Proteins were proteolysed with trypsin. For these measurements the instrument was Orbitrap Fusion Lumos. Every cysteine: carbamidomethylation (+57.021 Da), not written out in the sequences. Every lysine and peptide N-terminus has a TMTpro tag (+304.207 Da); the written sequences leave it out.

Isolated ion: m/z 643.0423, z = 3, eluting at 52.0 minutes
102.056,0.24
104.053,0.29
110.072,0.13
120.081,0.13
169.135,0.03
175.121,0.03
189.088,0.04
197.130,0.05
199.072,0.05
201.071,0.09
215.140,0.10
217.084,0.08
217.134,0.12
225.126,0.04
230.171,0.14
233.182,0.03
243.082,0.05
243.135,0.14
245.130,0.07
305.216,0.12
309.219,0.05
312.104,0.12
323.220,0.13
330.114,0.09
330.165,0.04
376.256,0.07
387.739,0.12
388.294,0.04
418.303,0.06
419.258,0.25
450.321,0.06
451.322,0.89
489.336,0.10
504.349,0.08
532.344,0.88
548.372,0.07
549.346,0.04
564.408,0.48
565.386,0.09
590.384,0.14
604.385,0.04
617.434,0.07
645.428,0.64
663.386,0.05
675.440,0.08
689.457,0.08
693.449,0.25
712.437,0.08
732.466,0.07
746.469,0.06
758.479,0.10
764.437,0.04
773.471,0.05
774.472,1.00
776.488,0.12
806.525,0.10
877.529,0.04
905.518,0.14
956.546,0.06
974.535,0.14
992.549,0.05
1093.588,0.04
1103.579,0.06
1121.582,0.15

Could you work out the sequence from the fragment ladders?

Precursor record: m/z 643.0423 | charge 3+ | neutral mass 1926.105 Da.

y series, read from the C-terminus, beginning at water plus a proton (19.018):
y1 451.322: +432.304 = K(+304.21)
y2 564.408: +113.086 = L/I
y3 693.449: +129.041 = E
y4 806.525: +113.076 = L/I
Final y -> MH+: 1120.59 = a gap of unknown composition

Reading the b ions from the N-terminus, with a proton (1.007) as the start:
b1 419.258: +418.251 = N with the terminal +304.21
b2 532.344: +113.086 = L/I
b3 645.428: +113.084 = L/I
b4 774.472: +129.044 = E
b5 905.518: +131.046 = M
b6 992.549: +87.031 = S
b7 1121.582: +129.033 = E

Calculated mass 1926.099 Da; matched peptide NLIEMSELEIK. The masses do not tell L from I, so that choice is not read from the ladders.

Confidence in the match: 99%
Fragment ions:
451.322 → y1
564.408 → y2
693.449 → y3
806.525 → y4
419.258 → b1
532.344 → b2
645.428 → b3
774.472 → b4
905.518 → b5
992.549 → b6
1121.582 → b7
675.440 → y3-H2O
974.535 → b6-H2O
1103.579 → b7-H2O
504.349 → a2
617.434 → a3
1093.588 → a7
189.088 → internal SE-CO
199.072 → internal SE-H2O
215.140 → internal IE-CO
217.084 → internal SE
225.126 → internal IE-H2O
243.135 → internal IE
330.165 → internal SEL
102.056 → imm(E)
104.053 → imm(M)
305.216 → tag ion
Another precursor seems to contribute: AITVSPVPFFNK (3+, m/z 643.39): b2 489.336, b3 590.384, b4 689.457, y3 712.437, b5 776.488